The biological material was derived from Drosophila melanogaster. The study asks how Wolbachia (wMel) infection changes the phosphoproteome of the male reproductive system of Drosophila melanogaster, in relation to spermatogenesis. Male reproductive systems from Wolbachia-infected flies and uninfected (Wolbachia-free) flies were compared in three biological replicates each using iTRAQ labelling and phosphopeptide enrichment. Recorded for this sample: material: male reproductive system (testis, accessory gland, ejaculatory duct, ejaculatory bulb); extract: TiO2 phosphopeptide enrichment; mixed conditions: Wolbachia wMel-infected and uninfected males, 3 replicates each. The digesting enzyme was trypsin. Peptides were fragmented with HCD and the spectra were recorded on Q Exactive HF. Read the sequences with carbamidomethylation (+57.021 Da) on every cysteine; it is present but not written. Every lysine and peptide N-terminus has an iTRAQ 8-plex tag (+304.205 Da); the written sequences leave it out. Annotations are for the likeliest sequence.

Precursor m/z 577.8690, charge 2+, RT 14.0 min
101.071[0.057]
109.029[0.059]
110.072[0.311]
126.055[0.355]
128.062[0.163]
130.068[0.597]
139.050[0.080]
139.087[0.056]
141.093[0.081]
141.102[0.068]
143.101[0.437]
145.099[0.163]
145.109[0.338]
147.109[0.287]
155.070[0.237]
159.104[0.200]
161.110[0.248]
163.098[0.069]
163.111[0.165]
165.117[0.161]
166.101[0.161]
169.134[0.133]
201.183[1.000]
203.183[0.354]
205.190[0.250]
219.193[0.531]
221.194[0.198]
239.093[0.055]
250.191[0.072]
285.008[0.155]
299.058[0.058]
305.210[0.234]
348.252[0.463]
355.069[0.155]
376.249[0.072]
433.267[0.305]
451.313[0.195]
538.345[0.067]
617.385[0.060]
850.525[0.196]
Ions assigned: 110.07 immonium H, 433.27 b1, 305.21 cleaved tag, 850.53 b5-NH3, 538.35 y4, 617.39 b3, 101.07 immonium Q
Putative peptide: QLAIHLR
Probability correct: 80%
Measured neutral mass: 1153.723 Da